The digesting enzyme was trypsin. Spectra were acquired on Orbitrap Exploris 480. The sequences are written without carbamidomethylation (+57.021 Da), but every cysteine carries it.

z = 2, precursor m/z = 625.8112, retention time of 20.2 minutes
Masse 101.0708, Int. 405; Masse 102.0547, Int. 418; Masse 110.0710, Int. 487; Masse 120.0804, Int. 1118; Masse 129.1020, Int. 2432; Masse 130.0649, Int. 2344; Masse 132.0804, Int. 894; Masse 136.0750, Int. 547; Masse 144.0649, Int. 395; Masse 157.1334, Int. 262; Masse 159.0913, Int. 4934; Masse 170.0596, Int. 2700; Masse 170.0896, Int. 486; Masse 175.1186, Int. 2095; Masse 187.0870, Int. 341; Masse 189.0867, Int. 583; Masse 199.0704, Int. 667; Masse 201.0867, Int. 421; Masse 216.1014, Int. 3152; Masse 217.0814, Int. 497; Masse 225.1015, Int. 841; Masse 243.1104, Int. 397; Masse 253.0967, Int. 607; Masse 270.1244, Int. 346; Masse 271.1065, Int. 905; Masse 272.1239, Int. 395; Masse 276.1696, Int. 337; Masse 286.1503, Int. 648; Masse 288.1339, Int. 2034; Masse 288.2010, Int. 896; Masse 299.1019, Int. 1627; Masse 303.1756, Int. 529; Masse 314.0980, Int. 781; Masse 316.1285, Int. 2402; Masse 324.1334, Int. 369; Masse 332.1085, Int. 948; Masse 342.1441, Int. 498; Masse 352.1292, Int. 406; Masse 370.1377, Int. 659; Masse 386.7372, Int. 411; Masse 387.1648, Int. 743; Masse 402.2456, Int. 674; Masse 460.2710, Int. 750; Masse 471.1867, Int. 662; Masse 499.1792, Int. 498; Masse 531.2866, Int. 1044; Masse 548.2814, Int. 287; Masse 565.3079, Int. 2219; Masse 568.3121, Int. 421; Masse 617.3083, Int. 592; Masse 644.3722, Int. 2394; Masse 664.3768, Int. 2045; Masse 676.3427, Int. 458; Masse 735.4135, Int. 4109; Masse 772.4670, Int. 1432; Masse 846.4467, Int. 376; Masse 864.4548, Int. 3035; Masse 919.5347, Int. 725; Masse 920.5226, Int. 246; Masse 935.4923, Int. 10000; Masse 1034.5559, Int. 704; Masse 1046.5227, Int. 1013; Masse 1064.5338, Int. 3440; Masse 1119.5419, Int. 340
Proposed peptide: WEAEAVYVQR (confidence 0.99)
Precursor error: -1.0 ppm; Bonds covered: 9 of 9; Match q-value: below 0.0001; Order taken from the database: none
Marked peaks:
- immonium Q, 101.07
- immonium E, 102.05
- immonium Y, 136.08
- immonium W, 159.09
- y(1), 175.12
- EA internal, 201.09
- AEA internal, 272.12
- y(2)-NH3, 286.15
- a(2), 288.13
- y(2), 303.18
- b(2), 316.13
- b(3), 387.16
- y(3), 402.25
- y(4)-NH3, 548.28
- y(4), 565.31
- y(5), 664.38
- y(6), 735.41
- y(7)-H2O, 846.45
- y(7), 864.45
- y(8), 935.49
- y(9)-H2O, 1046.52
- y(9), 1064.53
Probably co-isolated: DTDFKLNELR [z=2] - b(2) 217.08, y(2) 288.20, b(3) 332.11, y(4) 531.29, y(5) 644.37, y(6) 772.47, y(7) 919.53, y(8) 1034.56